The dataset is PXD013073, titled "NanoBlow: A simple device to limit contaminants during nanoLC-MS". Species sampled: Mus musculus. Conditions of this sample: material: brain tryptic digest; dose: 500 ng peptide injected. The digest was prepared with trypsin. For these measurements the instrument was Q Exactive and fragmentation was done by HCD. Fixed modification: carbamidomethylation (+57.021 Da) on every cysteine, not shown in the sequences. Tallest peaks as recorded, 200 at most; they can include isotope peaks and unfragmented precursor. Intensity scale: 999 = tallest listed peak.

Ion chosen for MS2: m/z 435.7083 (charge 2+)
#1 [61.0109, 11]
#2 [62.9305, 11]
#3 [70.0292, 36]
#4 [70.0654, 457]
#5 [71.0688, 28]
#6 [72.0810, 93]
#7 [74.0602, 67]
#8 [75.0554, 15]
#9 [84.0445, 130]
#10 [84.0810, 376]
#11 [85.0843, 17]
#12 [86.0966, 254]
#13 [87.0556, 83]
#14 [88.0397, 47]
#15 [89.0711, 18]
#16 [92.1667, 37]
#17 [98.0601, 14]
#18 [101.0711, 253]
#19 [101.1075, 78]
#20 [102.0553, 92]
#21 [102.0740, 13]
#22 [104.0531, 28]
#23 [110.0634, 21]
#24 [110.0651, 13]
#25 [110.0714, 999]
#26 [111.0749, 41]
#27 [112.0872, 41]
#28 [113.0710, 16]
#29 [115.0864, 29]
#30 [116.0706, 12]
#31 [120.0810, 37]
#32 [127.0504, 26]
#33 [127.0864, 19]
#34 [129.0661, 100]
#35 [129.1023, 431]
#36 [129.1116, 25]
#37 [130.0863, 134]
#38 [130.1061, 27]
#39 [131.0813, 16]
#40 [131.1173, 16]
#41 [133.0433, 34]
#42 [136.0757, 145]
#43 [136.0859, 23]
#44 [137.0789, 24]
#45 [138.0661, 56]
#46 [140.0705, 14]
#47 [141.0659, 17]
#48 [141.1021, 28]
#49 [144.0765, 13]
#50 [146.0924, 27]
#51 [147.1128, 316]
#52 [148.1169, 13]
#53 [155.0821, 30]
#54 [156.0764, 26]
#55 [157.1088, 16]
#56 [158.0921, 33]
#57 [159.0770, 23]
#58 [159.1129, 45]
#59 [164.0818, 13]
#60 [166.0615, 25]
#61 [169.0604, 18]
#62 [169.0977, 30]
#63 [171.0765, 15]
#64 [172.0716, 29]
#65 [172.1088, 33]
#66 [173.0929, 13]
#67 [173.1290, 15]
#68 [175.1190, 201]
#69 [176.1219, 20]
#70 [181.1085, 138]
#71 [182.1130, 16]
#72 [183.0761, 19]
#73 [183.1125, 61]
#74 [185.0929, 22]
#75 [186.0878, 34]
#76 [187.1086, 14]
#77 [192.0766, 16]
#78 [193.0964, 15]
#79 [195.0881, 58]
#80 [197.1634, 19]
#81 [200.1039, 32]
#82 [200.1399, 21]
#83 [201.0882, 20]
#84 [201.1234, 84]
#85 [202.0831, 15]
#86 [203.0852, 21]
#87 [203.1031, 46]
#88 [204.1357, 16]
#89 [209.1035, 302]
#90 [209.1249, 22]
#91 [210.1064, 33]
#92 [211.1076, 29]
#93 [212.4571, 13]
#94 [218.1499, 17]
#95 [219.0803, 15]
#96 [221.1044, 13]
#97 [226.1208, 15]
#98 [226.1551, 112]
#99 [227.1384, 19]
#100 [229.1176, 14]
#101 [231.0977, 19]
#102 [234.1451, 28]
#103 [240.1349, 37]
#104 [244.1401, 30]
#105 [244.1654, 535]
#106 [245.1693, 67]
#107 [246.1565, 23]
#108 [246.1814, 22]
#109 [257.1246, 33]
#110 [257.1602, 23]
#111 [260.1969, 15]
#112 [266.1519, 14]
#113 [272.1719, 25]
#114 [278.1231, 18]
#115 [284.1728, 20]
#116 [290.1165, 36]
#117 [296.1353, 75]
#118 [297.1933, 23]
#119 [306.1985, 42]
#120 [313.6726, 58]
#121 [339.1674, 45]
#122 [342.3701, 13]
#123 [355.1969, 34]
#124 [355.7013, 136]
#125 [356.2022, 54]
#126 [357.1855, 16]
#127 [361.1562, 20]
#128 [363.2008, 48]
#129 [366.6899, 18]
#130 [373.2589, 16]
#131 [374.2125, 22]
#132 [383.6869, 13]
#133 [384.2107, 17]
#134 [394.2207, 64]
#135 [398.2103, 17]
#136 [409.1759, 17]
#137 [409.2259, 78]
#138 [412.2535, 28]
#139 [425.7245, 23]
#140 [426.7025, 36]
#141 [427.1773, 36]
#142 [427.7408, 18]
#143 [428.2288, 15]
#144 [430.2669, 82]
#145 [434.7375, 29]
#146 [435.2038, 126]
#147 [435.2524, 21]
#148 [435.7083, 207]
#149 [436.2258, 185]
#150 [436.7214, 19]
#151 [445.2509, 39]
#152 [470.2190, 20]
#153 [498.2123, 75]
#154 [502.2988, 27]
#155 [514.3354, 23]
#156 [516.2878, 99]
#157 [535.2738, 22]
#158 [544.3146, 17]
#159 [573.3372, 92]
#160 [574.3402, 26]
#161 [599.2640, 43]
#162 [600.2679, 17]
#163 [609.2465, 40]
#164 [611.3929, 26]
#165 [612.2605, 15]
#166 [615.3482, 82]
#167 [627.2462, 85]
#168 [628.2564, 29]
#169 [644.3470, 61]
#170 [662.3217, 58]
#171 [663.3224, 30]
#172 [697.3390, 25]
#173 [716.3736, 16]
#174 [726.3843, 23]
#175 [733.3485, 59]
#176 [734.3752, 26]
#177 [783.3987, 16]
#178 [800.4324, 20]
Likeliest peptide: HASMAEPK - 0.90
Modifications: none; Calculated monoisotopic mass: 869.4065 Da; Backbone bonds with an ion: 7 of 7; Protein match: Beta-2-microglobulin (B2m, P01887); Position in protein: 104-111; Species: Mus musculus; Residues the ladder does not order: none
Annotated peaks:
110.0714  immonium H
244.1654  y2
70.0654  immonium P
129.1023  y1-18
84.0810  immonium K-17
147.1128  y1
209.1035  b2
435.7083  precursor^2
181.1085  a2
130.0863  y1-17
84.0445  immonium E-18
226.1551  y2-18
102.0553  immonium E
101.1075  immonium K
498.2123  b5
296.1353  b3
245.1693  y2 M+1
733.3485  y7
662.3217  y6
111.0749  immonium H M+1
609.2465  b6-18
426.7025  precursor-18^2
427.1773  b4
290.1165  int(ASM)
355.1969  y3-18
210.1064  b2 M+1
663.3224  y6 M+1
104.0531  immonium M
71.0688  immonium P M+1
130.1061  y1-18 M+1
159.0770  int(AS)
203.0852  int(MA)
361.1562  int(ASMA)
201.0882  int(AE)
470.2190  a5
183.0761  int(AE-18)
227.1384  y2-17
278.1231  b3-18
85.0843  immonium K-17 M+1
141.0659  int(AS-18)
182.1130  a2 M+1
131.0813  int(AS-28)
219.0803  int(SM)
173.0929  int(AE-28)
148.1169  y1 M+1